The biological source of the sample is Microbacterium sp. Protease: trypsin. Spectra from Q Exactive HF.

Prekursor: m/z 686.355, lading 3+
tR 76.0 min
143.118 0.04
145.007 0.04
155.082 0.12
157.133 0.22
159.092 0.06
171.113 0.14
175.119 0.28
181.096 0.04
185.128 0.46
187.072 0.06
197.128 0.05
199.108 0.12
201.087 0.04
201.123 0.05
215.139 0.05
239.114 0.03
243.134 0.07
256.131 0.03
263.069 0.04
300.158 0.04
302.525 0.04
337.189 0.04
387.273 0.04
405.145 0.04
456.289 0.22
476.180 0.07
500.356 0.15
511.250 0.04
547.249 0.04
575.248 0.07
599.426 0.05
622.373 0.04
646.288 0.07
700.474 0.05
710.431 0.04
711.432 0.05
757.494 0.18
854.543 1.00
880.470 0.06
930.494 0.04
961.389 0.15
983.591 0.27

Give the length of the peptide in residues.
20 residues.

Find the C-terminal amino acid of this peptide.
It is arginine (R).

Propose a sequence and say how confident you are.
AAM[+15.9949]DAVAEGEIEPGTVIVIR
ID confidence: 99%
Other possibilities: none in contention

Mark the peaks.
854.543: y8; 175.119: y1; 983.591: y9; 757.494: y7; 961.389: b10; 500.356: y4; 171.113: AV internal; 155.082: PG internal; 575.248: b6; 476.180: b5; 646.288: b7; 243.134: EI internal; 187.072: DA internal; 215.139: EI-CO internal; 700.474: y6; 201.123: TV internal; 599.426: y5; 143.118: AV-CO internal; 387.273: y3; 511.250: b6-CH4SO; 300.158: VAE internal; 263.069: M[+15.9949]D internal; 405.145: b4; 201.087: AE internal; 256.131: PGT internal

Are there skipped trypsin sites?
Missed sites: 0.